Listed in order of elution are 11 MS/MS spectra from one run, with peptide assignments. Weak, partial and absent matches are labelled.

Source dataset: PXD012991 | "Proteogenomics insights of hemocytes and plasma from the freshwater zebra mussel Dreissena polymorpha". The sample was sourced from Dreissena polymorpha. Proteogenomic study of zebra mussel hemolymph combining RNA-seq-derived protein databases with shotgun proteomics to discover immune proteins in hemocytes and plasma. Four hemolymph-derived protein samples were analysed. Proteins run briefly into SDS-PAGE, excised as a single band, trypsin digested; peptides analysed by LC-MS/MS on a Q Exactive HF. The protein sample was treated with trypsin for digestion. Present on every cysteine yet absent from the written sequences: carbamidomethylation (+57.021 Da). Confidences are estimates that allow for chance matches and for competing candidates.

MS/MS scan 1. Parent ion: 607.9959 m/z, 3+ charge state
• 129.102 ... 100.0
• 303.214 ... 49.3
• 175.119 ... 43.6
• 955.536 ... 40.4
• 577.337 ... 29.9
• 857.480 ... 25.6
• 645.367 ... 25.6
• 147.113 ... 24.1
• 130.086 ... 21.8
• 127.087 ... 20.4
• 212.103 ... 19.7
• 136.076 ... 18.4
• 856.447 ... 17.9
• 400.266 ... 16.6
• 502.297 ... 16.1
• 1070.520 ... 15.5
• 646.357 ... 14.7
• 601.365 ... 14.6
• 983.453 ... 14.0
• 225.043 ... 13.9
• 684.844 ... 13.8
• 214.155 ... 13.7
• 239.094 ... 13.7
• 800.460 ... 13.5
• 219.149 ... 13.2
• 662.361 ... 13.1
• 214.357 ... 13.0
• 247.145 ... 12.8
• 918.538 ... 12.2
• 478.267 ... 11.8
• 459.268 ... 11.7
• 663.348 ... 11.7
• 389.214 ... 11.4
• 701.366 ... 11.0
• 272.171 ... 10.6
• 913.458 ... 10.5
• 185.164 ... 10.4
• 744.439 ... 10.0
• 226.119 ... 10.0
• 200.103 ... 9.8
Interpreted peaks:
ion	m/z
y1	147.11
y3	389.21
y4	502.30
y5	601.37
y8	918.54
y1-H2O	129.10
y1-NH3	130.09
Putative IDs:
1. KVCDGTNKGFIVINQK as its M+1 isotope | 90%

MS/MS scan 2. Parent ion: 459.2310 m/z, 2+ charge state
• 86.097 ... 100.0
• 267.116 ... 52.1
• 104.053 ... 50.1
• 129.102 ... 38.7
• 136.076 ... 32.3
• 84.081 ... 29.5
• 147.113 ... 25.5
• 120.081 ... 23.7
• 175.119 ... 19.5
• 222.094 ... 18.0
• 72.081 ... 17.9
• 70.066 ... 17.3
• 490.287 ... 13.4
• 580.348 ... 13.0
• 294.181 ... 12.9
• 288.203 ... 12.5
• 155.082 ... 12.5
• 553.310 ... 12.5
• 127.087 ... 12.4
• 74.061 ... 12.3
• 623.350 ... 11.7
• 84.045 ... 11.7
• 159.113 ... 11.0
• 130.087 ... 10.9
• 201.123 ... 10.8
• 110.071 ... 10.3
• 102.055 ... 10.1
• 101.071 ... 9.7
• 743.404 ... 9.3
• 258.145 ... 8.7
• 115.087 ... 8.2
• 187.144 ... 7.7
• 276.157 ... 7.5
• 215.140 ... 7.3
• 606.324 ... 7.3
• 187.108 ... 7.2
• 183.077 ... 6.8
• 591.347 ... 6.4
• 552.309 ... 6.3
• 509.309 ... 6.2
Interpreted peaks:
ion	m/z
y1	147.11
y2	294.18
y4	509.31
y5	580.35
y6	743.40
y1-H2O	129.10
y1-NH3	130.09
Imm-K-NH3	84.08
Imm-M	104.05
Imm-F	120.08
Imm-Y	136.08
Putative IDs:
1. [Carbamyl]-MYASKFK | 65%
2. MYASK[Carbamyl]FK | 5%
The doubt is over which residue is modified.

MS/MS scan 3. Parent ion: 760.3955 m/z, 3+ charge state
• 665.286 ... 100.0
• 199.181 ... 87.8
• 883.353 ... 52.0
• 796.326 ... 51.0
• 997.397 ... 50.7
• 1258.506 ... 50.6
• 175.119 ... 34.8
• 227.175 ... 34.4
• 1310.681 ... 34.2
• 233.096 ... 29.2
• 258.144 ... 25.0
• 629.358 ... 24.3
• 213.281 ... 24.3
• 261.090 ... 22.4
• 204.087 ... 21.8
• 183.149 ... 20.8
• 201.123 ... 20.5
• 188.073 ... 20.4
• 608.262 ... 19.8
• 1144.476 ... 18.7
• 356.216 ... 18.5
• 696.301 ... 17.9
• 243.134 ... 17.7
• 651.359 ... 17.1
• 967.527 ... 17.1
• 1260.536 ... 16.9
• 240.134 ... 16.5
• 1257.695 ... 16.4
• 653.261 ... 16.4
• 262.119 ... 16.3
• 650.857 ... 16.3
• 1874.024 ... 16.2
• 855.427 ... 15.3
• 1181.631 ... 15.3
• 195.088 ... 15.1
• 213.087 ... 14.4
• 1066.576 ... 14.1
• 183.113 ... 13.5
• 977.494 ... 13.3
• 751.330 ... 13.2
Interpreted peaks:
ion	m/z
y8	967.53
y10	1181.63
y11	1310.68
b2	227.18
b3	356.22
b8	855.43
y2-NH3	258.14
a2	199.18
Putative IDs:
1. IIEVNGDNIEDVSHQQVIQK as its M+1 isotope | 55%
2. IIEVN[Deamidated]GDNIEDVSHQQVIQK | 35%
Deamidation and a 13C precursor both add about 1 Da.

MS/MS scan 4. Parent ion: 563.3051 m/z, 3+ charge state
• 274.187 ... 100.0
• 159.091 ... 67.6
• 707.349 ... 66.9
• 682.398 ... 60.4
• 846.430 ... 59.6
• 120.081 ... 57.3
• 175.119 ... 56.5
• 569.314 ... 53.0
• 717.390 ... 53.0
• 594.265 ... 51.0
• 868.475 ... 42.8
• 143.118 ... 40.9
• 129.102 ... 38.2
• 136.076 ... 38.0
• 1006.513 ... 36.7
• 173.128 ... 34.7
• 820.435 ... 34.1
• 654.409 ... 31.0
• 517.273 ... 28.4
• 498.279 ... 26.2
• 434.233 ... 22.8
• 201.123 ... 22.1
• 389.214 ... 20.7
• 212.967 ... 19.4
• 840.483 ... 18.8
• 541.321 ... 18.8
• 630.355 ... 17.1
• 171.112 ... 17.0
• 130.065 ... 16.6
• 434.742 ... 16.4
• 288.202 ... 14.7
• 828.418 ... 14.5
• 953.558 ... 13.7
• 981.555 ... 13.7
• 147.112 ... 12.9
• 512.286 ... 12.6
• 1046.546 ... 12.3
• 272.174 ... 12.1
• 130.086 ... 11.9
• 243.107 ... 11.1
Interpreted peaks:
ion	m/z
y1	175.12
y2	274.19
y3	389.21
y4	517.27
y5	630.36
y6	717.39
y7	846.43
y9	1046.55
b2	171.11
b5	512.29
y7-H2O	828.42
a2	143.12
Putative IDs:
1. GLQNVQSIESLQDVR as its M+2 isotope | 90%

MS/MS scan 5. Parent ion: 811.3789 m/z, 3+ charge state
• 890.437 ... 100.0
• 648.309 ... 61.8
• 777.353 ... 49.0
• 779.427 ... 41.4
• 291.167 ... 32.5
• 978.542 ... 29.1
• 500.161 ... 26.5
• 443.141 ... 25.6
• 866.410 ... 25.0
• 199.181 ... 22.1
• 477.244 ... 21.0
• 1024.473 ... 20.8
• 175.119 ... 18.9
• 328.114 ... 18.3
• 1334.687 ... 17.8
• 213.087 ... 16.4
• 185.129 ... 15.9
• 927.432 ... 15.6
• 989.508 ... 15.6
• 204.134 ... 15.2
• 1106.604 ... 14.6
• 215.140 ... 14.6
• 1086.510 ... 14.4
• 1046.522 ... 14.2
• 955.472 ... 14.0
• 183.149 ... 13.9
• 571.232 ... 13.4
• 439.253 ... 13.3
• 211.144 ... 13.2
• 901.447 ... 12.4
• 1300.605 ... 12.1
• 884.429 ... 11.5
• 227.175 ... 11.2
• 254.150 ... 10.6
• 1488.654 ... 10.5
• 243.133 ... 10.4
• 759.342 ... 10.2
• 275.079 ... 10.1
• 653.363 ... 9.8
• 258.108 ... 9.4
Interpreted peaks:
ion	m/z
y2	204.13
y3	291.17
y4	477.24
y6	648.31
y7	777.35
y8	890.44
y9	989.51
y10	1046.52
y14	1488.65
b2	185.13
y7-H2O	759.34
b3-H2O	254.15
b6-NH3	653.36
b8-NH3	927.43
int(PD)	213.09
int(LE-CO)	215.14
int(LE)	243.13
int(NC)	275.08
int(PDD)	328.11
int(PDDD)	443.14
int(PDDDG)	500.16
Putative IDs:
1. AISK[Carbamyl]QVNCPDDDGVLEGNWSGK | 40%

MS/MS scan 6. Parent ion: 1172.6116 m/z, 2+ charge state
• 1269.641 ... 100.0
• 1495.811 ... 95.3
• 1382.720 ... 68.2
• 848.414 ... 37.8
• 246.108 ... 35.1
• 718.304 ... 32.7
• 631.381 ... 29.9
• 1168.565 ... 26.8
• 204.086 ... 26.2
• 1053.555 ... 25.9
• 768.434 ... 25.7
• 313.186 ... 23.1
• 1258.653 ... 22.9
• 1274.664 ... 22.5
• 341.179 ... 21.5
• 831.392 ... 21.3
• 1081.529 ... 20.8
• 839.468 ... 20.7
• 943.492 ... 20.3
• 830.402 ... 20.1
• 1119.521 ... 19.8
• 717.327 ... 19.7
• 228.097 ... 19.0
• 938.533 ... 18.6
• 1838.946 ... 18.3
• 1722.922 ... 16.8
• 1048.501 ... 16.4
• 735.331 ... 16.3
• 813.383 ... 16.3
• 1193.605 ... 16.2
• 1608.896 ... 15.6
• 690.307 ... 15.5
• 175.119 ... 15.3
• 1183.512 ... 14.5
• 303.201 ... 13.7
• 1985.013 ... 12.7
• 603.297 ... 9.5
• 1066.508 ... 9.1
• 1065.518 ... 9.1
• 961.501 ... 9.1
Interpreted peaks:
ion	m/z
y3	303.20
y6	631.38
y7	768.43
y8	839.47
y9	938.53
y10	1053.56
y12	1269.64
y13	1382.72
y14	1495.81
y15	1608.90
y16	1722.92
y18	1985.01
b3	246.11
b7	735.33
b8	848.41
b9	961.50
b3-H2O	228.10
b4-H2O	341.18
b7-H2O	717.33
b7-NH3	718.30
b8-H2O	830.40
b8-NH3	831.39
b9-H2O	943.49
Putative IDs:
1. SGTIFDNILITDDVAHAEKVGK as its M+1 isotope | 99%

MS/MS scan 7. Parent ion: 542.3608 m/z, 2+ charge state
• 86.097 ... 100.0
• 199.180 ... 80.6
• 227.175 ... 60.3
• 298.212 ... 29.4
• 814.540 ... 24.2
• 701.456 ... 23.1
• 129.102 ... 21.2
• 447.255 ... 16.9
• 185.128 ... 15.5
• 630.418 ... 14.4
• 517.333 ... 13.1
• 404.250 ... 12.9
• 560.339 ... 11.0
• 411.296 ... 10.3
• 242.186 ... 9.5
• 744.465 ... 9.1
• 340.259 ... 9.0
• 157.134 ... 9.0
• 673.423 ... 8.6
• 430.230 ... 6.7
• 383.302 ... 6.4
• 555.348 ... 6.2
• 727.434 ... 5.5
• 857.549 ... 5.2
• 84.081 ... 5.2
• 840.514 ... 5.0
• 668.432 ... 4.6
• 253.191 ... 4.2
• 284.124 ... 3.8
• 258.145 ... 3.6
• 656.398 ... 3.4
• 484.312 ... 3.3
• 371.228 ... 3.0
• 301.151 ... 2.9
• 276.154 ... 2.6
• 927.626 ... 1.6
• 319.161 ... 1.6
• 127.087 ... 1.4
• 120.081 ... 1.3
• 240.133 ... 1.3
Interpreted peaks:
ion	m/z
y2	276.15
y3	447.26
y4	560.34
y5	673.42
y6	744.47
y7	857.55
b2	227.18
b3	340.26
b4	411.30
y1-H2O	129.10
y2-H2O	258.15
y3-NH3	430.23
y5-NH3	656.40
y6-NH3	727.43
y7-NH3	840.51
a2	199.18
a4	383.30
int(LA-CO)	157.13
int(LA)	185.13
int(LLA)	298.21
int(K[Carbamyl]E)	301.15
Imm-K-NH3	84.08
Imm-L/I	86.10
Putative IDs:
1. LLLALIK[Carbamyl]EK | 90%

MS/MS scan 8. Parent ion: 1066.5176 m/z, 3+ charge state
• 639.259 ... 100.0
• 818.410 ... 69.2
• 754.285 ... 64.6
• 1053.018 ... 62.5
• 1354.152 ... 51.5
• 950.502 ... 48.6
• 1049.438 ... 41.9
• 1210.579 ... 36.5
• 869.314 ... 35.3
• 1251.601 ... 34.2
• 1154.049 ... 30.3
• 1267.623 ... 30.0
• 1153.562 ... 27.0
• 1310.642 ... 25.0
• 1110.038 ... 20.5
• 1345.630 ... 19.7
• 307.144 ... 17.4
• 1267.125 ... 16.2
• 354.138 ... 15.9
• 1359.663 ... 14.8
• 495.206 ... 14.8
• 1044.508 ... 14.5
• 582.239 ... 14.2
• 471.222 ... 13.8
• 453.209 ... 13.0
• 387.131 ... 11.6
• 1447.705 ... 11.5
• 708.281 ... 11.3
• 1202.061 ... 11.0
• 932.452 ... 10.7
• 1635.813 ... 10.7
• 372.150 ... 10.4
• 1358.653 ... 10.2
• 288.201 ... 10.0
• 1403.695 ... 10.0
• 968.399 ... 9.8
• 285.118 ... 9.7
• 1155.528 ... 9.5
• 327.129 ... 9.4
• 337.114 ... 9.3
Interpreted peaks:
ion	m/z
y9	950.50
y12	1251.60
y15	1635.81
y15^2	818.41
y17^2	932.45
y20^2	1053.02
y21^2	1110.04
y22^2	1153.56
y23^2	1210.58
y24^2	1267.13
y25^2	1310.64
y26^2	1354.15
y27^2	1403.70
y20-NH3^2	1044.51
y23-NH3^2	1202.06
y26-NH3^2	1345.63
b4-H2O	285.12
b5-H2O	372.15
b6-H2O	471.22
y24^2 iso1	1267.62
Putative IDs:
1. SAGSSVSSLNSNPGSLDLRDGEDSLSGFINGR as its M+2 isotope | 90%

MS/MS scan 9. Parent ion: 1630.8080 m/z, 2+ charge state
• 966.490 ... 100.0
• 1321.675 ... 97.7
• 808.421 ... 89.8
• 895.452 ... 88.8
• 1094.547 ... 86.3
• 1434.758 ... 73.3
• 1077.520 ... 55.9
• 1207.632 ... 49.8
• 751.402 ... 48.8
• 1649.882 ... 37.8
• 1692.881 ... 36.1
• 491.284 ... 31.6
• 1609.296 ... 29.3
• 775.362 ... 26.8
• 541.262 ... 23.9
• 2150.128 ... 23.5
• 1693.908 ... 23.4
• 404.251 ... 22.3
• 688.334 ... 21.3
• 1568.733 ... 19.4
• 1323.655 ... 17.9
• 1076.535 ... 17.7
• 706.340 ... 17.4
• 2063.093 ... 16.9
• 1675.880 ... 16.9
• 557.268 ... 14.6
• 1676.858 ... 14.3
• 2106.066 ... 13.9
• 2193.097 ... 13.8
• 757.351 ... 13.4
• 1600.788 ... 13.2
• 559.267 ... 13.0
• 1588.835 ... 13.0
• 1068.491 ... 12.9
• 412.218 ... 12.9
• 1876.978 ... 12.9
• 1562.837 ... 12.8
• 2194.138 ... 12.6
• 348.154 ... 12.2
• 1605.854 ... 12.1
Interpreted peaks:
ion	m/z
y4	404.25
y5	491.28
y7	751.40
y8	808.42
y9	895.45
y10	966.49
y11	1094.55
y12	1207.63
y13	1321.68
y14	1434.76
y15	1605.85
y16	1692.88
y20	2106.07
y21	2193.10
b6	559.27
b7	706.34
b10	1068.49
b15	1568.73
y11-H2O	1076.54
y11-NH3	1077.52
y15-NH3	1588.84
y16-NH3	1675.88
b5-H2O	412.22
b6-H2O	541.26
b7-H2O	688.33
b8-H2O	775.36
int(AEF)	348.15
Putative IDs:
1. TGSLAEFSFQSGENISK[Carbamyl]LNIQASGPYSSVAK | 90%

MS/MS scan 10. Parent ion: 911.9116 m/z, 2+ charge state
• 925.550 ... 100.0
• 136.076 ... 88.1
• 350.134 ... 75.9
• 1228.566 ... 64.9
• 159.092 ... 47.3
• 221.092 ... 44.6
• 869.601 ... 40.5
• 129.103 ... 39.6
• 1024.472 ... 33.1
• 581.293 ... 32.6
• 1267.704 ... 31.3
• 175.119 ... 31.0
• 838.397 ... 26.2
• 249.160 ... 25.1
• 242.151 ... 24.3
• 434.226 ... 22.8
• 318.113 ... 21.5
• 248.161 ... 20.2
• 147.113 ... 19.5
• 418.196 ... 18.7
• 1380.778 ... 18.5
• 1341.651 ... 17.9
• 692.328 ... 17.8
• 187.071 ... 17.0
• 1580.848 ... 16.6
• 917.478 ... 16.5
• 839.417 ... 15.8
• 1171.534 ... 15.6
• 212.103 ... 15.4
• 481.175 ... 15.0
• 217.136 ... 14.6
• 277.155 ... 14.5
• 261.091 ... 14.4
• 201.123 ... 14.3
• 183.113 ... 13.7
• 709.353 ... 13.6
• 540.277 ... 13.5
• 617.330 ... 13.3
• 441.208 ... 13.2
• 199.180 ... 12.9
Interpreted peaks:
ion	m/z
y1	147.11
y2	248.16
y4	434.23
y5	581.29
y6	709.35
y7	838.40
y8	1024.47
y9	1171.53
y10	1228.57
y11	1341.65
b2	221.09
b3	350.13
b4	481.18
y1-H2O	129.10
y6-NH3	692.33
int(GE)	187.07
int(EM)	261.09
int(GEM)	318.11
Imm-Y	136.08
Imm-W	159.09
Putative IDs:
1. YGEMLGFWEQFGETK as its M+1 isotope | 99%

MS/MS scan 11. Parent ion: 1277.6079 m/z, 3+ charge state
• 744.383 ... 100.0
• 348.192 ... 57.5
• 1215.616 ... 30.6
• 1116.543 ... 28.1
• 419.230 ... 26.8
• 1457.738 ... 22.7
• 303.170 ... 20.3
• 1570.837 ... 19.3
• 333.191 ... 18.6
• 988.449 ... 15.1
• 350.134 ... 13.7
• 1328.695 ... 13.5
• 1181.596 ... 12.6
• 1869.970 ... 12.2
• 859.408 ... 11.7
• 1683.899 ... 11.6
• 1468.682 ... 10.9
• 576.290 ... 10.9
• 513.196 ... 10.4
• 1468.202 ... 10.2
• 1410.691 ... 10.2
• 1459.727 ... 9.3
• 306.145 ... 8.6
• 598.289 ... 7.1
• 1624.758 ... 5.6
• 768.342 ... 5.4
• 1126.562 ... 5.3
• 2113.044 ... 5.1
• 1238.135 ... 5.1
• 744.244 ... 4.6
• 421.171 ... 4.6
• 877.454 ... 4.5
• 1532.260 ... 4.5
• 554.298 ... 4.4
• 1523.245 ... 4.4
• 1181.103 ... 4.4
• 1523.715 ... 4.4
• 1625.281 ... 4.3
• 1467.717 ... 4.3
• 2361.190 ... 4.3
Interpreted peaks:
ion	m/z
y2	333.19
y4	576.29
y6	744.38
y7	859.41
y8	988.45
y9	1116.54
y10	1215.62
y11	1328.70
y12	1457.74
y13	1570.84
y14	1683.90
y16	1869.97
y18	2113.04
y20	2361.19
y20^2	1181.10
y25^2	1467.72
y28^2	1624.76
b3	348.19
b4	419.23
b7	768.34
int(AYD)	350.13
int(AYDA)	421.17
int(YAYD)	513.20
y20^2 iso1	1181.60
Putative IDs:
1. ALYAYDAQDTDELTFNEGEIIEIVKEDPAGWWK as its M+1 isotope | 45%
2. ALYAYDAQDTDELTFN[Deamidated]EGEIIEIVKEDPAGWWK | 30%
Deamidation and a 13C precursor both add about 1 Da.